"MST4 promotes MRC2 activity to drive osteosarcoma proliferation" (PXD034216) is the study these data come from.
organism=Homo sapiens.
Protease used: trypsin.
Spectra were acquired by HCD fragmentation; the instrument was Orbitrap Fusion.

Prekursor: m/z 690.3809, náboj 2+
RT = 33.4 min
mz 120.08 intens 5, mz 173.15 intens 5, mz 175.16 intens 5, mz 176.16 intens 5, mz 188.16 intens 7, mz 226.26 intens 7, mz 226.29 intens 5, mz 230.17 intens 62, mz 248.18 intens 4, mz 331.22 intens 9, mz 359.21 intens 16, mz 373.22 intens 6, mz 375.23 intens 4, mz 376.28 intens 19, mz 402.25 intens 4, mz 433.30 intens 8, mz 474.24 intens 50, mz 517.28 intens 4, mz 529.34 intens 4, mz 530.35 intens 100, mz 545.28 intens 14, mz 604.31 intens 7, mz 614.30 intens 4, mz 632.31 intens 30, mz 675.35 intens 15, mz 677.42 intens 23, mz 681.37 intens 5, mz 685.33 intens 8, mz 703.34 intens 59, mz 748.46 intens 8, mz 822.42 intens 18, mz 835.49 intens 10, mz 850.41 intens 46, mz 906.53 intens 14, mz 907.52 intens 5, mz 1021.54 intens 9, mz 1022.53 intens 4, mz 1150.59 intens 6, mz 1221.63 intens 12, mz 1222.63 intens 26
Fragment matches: 376.28 = y1, 433.30 = y2, 530.35 = y3, 677.42 = y4, 748.46 = y5, 835.49 = y6, 906.53 = y7, 359.21 = b1, 474.24 = b2, 545.28 = b3, 632.31 = b4, 703.34 = b5, 850.41 = b6, 614.30 = b4-H2O, 685.33 = b5-H2O, 331.22 = a1, 517.28 = a3, 604.31 = a4, 675.35 = a5, 822.42 = a6, 681.37 = precursor-H2O^2, 120.08 = F immonium, 230.17 = tag ion
Best candidate: (+229.16)-EDASAFPGK(+229.16), near certain
Elemental formula: C56[13C]8H100N12[15N]2O19
Calculated mass: 1378.7498 Da
Mass error: -1.9 ppm
Backbone bonds with an ion: 8 of 8
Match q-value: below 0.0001
From protein: FHF complex subunit HOOK interacting protein 2A (FHIP2A, Q5W0V3)
Residues: 346-354
Protein's organism: Homo sapiens
Measured neutral mass: 1378.747 Da
Residues the ladder does not order: none